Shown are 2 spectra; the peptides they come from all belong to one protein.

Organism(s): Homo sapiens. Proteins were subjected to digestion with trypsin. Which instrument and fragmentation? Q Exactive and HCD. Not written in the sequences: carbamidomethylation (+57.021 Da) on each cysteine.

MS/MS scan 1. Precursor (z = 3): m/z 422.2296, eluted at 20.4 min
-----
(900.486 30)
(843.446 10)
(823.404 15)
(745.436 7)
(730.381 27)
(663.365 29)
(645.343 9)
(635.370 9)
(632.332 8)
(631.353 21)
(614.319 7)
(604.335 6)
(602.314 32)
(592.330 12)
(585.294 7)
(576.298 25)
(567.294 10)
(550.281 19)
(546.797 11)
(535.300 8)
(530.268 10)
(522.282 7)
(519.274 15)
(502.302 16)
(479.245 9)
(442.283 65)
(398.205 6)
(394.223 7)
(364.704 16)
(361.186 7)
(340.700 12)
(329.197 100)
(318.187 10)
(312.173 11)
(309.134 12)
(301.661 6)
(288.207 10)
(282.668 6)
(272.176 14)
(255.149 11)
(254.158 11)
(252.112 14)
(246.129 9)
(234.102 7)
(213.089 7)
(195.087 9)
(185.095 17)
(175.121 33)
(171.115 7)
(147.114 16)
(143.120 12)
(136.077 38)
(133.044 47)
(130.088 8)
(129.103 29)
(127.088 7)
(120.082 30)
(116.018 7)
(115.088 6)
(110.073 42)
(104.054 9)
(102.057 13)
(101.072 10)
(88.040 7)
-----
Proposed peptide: IGGHGLGACLGPR
Confidence in the match: 99%
Interpreted peaks:
175.12  y_1
272.18  y_2
329.20  y_3
442.28  y_4
602.31  y_5
301.66  y_5^2
730.38  y_7
843.45  y_8
900.49  y_9
519.27  y_10^2
576.30  y_12^2
171.12  b_2
535.30  b_6
592.33  b_7
663.37  b_8
823.40  b_9
255.15  y_2-NH3
312.17  y_3-NH3
585.29  y_5-NH3
645.34  b_8-H2O
143.12  a_2
635.37  a_8
252.11  internal GGH
309.13  internal GGHG
110.07  imm H
133.04  imm C(cam)

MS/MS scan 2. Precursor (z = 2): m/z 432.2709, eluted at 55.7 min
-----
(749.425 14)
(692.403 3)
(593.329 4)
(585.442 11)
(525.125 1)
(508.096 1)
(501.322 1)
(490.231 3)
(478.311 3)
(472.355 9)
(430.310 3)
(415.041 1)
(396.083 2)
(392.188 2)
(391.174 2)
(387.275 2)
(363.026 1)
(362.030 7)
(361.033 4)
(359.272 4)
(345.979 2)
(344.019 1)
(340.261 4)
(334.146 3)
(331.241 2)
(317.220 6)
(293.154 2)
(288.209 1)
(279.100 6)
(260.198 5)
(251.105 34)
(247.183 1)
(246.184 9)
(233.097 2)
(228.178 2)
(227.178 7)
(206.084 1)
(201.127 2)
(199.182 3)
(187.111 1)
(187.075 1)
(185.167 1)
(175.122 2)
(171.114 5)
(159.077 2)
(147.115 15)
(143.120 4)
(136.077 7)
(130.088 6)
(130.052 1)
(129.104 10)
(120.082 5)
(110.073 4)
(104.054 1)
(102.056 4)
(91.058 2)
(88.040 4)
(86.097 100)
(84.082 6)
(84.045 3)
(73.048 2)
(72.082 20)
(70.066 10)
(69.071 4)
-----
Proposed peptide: DYILIVK
Confidence in the match: 98%
Interpreted peaks:
147.12  y_1
246.18  y_2
359.27  y_3
472.36  y_4
585.44  y_5
279.10  b_2
392.19  b_3
129.10  y_1-H2O
130.09  y_1-NH3
88.04  a_1
251.11  a_2
199.18  internal IL-CO
227.18  internal IL
72.08  imm V
84.08  imm K-NH3
86.10  imm L/I
136.08  imm Y

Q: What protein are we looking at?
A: Filamin-C (FLNC, Q14315).